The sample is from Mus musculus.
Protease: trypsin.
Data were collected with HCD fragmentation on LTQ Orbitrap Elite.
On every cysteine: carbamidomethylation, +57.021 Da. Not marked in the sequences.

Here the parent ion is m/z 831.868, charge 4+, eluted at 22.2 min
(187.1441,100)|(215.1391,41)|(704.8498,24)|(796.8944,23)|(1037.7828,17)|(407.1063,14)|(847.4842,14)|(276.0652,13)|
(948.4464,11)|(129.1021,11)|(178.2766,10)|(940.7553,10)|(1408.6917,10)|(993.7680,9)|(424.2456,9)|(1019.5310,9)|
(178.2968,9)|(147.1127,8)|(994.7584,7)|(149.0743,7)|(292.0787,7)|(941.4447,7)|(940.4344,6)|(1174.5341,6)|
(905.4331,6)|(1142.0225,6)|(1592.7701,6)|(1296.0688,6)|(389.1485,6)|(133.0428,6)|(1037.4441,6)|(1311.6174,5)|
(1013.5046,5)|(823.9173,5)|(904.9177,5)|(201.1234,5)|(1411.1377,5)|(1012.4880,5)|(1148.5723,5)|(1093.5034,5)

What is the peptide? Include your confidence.
1) TLMCDIEDYCKSSEPSPYEGDTRVCLAK 99%

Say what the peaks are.
y1 = 147.11, y7 = 847.48, y7^2+ = 424.25, y9 = 1019.53, y10 = 1148.57, y12 = 1408.69, y12^2+ = 704.85, y14 = 1592.77, y14^2+ = 796.89, y16^2+ = 904.92, y17^2+ = 948.45, y18^2+ = 1012.49, y22^2+ = 1296.07, y24^3+ = 940.43, y25^3+ = 993.77, y26^3+ = 1037.44, b2 = 215.14, y1-H2O = 129.10, y2-NH3 = 201.12, a2 = 187.14, int(CD) = 276.07, int(MC) = 292.08, int(CDI) = 389.15, int(MCD) = 407.11, immonium C(cam) = 133.04, y26^3+ isotope = 1037.78